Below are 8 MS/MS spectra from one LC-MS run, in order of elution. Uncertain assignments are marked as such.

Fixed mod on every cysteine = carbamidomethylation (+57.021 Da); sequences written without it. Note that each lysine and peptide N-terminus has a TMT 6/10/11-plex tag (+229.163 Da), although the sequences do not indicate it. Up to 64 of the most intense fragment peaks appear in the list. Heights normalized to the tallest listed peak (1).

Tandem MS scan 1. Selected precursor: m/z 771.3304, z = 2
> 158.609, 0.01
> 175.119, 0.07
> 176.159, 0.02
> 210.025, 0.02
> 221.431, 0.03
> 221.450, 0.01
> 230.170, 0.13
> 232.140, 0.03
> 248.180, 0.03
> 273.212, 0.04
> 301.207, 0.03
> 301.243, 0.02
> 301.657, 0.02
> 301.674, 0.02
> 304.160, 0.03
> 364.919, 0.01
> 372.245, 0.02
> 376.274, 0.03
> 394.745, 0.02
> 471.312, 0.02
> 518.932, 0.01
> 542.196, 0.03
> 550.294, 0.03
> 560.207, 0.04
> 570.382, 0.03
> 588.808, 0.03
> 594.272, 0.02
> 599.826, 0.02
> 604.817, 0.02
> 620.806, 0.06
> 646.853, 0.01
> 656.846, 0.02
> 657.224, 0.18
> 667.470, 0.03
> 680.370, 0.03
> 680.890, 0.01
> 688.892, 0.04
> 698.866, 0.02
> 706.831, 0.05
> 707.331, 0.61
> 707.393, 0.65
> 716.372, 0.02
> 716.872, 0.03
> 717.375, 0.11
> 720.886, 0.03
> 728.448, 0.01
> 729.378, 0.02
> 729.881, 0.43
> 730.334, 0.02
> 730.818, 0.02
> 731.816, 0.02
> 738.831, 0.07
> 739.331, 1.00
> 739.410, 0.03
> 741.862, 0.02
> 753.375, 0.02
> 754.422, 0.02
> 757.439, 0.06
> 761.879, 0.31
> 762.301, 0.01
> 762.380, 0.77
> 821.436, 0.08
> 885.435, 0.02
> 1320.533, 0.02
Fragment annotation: no ion series assigned
Candidate: unidentified

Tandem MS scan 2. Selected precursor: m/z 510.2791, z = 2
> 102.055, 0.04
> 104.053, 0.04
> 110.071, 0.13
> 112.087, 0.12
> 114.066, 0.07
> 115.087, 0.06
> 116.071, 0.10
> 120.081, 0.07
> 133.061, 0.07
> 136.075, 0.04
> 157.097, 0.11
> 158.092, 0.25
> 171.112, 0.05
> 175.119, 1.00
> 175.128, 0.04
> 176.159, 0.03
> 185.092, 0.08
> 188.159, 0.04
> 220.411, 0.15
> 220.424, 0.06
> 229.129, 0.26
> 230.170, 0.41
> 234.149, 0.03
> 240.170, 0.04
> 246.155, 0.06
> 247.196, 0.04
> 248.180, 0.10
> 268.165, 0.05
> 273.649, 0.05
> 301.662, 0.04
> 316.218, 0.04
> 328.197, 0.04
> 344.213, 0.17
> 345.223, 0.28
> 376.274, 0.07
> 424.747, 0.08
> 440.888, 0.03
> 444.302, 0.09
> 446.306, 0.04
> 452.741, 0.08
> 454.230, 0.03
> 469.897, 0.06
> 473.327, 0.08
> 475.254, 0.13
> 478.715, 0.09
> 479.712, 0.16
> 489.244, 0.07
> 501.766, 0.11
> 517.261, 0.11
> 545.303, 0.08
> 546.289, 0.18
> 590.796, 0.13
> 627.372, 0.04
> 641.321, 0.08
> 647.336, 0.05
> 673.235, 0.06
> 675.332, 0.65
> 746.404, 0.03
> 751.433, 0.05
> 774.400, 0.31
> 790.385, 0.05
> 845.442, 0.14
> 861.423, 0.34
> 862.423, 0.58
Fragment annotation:
immonium E 102.055
immonium M 104.053
immonium R-NH3 112.087
y1-NH3 158.092
int VA 171.112
y1 175.119
y2-NH3 229.129
whole tag 230.170
y2 246.155
a1 316.218
y3-NH3 328.197
b1 344.213
y3 345.223
b2 475.254
precursor-NH3++ 501.766
y5 545.303
b3 546.289
a4 647.336
b4 675.332
a5 746.404
b5 774.400
b6 845.442
Candidate: NMAEVAR
Chance of being right: 85%
Residues the ladder does not order: none

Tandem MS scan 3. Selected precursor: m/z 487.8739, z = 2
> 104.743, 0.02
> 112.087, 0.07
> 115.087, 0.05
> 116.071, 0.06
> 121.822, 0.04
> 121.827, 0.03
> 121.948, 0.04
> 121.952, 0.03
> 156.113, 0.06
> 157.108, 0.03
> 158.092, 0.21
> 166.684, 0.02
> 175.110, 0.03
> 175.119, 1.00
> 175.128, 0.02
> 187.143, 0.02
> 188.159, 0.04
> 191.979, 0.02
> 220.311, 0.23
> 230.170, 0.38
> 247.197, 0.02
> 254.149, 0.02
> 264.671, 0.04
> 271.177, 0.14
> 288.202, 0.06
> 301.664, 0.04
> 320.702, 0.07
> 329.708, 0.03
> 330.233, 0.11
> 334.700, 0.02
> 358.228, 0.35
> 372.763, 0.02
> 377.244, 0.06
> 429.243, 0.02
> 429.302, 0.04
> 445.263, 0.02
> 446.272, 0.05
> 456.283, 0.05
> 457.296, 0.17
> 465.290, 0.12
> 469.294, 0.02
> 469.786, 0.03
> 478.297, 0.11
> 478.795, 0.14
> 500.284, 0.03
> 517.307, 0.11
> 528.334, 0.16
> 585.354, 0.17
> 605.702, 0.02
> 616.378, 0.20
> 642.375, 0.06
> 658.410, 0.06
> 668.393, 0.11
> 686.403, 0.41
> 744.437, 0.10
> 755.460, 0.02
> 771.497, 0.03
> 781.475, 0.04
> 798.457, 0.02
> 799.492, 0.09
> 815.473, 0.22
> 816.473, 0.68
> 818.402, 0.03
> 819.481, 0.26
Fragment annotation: no ion series assigned
Candidate: unidentified
Seems to contain ions of: QVAGTLR, 2+, precursor 487.30. Ions: y1 175.119, y2 288.202, y4 446.272, b2 457.296, y5 517.307, b3 528.334, b4 585.354, y6 616.378, b5 686.403, b6 799.492

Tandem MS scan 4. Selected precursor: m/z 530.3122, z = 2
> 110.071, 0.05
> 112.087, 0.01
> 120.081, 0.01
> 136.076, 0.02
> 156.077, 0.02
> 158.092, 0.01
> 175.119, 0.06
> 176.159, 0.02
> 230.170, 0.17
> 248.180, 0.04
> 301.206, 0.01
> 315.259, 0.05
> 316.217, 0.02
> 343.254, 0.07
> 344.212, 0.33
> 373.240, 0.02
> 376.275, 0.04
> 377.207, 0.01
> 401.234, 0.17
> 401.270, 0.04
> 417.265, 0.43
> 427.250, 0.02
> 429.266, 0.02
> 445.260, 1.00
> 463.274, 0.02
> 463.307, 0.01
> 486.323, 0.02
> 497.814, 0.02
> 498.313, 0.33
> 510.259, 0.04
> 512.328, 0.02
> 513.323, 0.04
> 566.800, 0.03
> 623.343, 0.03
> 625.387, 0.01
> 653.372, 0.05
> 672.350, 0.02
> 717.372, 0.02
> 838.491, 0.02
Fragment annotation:
immonium R-NH3 112.087
y1-NH3 158.092
y1 175.119
whole tag 230.170
a1 315.259
b1 343.254
precursor-CH4SO++ 498.313
b4 625.387
y6-CH4SO 653.372
y6 717.372
Candidate: IPNAM[+15.9949]LR
Chance of being right: 45%

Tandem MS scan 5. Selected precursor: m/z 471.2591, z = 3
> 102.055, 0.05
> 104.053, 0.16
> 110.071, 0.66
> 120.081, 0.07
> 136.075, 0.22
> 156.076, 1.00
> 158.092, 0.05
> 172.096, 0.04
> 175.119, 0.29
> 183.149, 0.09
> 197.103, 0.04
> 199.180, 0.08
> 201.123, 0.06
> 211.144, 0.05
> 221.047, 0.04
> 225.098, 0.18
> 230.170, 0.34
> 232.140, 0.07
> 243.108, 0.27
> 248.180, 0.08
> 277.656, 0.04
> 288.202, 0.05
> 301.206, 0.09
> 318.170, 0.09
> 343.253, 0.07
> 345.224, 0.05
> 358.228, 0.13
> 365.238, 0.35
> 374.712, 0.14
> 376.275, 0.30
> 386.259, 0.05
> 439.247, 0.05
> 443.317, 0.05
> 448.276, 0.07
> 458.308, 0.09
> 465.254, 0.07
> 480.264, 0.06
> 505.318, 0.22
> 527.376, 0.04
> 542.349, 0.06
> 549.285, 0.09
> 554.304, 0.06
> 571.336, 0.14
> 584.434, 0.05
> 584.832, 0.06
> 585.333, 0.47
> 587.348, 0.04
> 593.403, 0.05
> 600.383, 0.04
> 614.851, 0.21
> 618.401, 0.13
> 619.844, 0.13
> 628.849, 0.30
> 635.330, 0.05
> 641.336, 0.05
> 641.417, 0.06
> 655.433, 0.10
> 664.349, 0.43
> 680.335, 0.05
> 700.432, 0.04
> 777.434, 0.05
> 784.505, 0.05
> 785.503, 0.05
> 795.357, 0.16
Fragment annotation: no ion series assigned
Candidate: unknown

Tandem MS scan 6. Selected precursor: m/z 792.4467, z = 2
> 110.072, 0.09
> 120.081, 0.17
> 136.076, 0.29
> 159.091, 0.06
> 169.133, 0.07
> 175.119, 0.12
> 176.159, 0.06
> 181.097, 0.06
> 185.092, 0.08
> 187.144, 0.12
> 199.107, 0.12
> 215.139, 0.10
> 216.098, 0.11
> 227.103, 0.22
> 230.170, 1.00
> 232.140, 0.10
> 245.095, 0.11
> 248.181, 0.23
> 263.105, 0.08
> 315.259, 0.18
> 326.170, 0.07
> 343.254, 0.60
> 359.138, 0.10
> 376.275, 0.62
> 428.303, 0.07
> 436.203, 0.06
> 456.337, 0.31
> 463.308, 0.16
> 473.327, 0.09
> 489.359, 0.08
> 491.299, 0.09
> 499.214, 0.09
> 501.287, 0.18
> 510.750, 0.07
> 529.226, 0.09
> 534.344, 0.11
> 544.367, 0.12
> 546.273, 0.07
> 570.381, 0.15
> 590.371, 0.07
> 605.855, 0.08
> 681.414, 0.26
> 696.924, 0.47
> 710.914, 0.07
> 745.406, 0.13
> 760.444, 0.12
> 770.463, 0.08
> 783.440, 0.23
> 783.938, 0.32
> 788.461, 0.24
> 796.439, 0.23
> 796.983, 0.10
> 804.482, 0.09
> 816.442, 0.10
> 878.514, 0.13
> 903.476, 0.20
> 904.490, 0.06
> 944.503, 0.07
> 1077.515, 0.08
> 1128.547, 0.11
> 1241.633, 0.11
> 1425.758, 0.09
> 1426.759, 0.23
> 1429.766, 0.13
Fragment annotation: no ion series assigned
Candidate: no peptide assigned

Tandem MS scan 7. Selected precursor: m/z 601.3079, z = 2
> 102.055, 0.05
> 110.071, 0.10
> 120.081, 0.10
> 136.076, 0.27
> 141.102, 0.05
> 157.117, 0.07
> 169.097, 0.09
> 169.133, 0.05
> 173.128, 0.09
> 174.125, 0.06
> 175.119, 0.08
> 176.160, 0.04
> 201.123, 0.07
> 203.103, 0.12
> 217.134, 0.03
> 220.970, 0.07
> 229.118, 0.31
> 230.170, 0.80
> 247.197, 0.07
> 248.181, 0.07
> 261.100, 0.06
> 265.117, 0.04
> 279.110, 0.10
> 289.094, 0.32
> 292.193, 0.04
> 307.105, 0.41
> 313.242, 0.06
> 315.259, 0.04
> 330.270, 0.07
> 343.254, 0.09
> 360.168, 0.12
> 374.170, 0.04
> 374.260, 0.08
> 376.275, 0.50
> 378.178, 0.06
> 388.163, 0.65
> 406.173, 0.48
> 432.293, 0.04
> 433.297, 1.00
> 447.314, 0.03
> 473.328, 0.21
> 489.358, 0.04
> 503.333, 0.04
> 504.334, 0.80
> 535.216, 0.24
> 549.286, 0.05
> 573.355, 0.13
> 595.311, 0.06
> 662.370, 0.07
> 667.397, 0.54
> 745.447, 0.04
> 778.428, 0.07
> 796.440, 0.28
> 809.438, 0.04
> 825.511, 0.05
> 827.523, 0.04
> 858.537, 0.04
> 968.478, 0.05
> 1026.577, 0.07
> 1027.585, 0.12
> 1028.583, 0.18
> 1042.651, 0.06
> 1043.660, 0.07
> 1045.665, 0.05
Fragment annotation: no ion series assigned
Candidate: no confident match

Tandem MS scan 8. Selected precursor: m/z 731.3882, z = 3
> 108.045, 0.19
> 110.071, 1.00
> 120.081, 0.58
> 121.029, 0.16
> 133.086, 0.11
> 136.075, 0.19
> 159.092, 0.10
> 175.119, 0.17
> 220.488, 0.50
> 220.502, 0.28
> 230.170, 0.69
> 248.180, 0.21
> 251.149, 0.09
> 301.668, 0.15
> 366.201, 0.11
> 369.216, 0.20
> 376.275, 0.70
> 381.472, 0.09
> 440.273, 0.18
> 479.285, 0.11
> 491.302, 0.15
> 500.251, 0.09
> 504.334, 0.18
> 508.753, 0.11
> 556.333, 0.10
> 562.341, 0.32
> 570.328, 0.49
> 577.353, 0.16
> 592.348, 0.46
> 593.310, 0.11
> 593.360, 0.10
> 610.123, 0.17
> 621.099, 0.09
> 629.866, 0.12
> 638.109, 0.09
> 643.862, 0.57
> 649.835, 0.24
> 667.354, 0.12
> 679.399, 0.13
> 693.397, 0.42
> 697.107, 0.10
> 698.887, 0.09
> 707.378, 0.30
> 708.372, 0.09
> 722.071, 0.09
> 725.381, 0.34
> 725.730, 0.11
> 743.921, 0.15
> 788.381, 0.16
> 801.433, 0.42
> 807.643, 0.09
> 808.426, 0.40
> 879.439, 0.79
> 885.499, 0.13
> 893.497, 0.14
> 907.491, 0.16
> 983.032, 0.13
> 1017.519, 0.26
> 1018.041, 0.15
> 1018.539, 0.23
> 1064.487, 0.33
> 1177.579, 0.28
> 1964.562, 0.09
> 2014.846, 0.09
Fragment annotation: no ion series assigned
Candidate: no reliable match

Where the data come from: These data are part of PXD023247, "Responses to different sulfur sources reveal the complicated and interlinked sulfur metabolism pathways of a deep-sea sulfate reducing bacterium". The sample was prepared from Oceanidesulfovibrio marinus. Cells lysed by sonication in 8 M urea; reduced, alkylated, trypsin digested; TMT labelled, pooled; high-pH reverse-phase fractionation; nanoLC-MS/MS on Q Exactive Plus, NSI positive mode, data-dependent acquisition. The sample: run type: fraction series; strain: CS1; material: cells. Digestion: trypsin. Fragmentation was carried out by HCD, with Q Exactive Plus as the instrument.